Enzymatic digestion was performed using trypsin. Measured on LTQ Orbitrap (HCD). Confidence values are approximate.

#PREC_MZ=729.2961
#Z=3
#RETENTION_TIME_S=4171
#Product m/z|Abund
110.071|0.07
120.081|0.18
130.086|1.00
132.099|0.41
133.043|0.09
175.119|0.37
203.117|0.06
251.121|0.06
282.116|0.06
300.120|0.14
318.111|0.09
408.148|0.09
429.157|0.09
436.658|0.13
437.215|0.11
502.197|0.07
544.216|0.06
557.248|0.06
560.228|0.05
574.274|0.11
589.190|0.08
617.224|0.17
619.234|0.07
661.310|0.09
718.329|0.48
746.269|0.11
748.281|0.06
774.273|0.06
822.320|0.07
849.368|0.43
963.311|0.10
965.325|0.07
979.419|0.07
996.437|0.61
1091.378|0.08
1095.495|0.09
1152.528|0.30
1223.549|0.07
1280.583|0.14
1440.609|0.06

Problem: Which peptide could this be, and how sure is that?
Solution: [Dimethyl]-EC[Carbamidomethyl]PSDEC[Carbamidomethyl]GAGVFMGSHFDR (very likely, 90%)

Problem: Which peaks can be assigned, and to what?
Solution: 110.07 [imm H], 120.08 [imm F], 130.09 [a1], 133.04 [imm C(cam)], 175.12 [y1], 300.12 [int(PSD)], 318.11 [b2], 437.22 [y3], 502.20 [b4], 557.25 [y4-NH3], 574.27 [y4], 589.19 [int(PSDEC[Carbamidomethyl])], 617.22 [b5], 661.31 [y5], 718.33 [y6], 746.27 [b6], 849.37 [y7], 963.31 [b8], 979.42 [y8-NH3], 996.44 [y8], 1091.38 [b10], 1095.50 [y9], 1152.53 [y10], 1280.58 [y12], 1440.61 [y13]